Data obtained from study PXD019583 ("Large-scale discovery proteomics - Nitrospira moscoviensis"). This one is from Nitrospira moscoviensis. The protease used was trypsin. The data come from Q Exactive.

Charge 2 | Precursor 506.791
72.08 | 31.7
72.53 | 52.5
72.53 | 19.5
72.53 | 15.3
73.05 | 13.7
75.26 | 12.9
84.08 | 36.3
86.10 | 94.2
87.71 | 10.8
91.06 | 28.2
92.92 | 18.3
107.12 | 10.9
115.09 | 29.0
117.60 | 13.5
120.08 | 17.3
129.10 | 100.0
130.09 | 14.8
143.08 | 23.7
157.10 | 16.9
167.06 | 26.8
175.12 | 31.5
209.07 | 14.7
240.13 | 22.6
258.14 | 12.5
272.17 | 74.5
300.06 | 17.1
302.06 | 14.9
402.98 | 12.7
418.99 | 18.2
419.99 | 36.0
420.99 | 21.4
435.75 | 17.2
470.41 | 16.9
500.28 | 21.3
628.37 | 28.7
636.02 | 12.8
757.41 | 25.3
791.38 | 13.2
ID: AALEKVEPR
ID confidence: confident
Modifications: none
Chemical formula: C44H77N13O14
Calculated mass: 1011.5713 Da
Explained intensity: 41%
Bonds covered: 6 of 8
Taxon: Nitrospira moscoviensis
Residues whose order the peaks leave open: V6-E7
Peak annotations: 175.12 y1; 272.17 y2; 500.28 y4; 628.37 y5; 757.41 y6; 435.75 y7 2+; 143.08 b2; 115.09 a2; 72.08 imm. V; 84.08 imm. K-NH3; 86.10 imm. L/I